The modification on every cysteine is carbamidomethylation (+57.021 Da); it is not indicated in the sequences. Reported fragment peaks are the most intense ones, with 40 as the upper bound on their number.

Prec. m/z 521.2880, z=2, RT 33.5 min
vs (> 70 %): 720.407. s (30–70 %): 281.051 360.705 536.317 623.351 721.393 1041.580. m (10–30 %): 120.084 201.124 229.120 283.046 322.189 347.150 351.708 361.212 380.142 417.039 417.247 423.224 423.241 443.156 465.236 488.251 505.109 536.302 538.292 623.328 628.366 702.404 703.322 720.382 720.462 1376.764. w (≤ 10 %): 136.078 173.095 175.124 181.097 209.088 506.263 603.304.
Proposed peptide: [Gln->pyro-Glu]-QPLPSLTFR
Match confidence: 99%
Not ruled out: n/a
Chemical formula: C49H76N12O13 | Mass error: -3.9 ppm | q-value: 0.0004 | Measured neutral mass: 1040.561 Da | Order taken from the database: Q1-P2, F8-R9
Matched peaks:
y2: 322.19
y3: 423.24
y4: 536.32
y5: 623.35
y6: 720.41
y6(2+): 360.71
y7(2+): 417.25
b2: 209.09
b5: 506.26
b7: 720.38
y6-H2O: 702.40
b5-H2O: 488.25
a2: 181.10
internal-SL: 201.12
F immonium: 120.08

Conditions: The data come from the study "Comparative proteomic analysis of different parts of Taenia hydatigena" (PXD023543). The sample under study is from Taenia hydatigena. The peptides result from digestion with trypsin. Data were collected on TripleTOF 5600.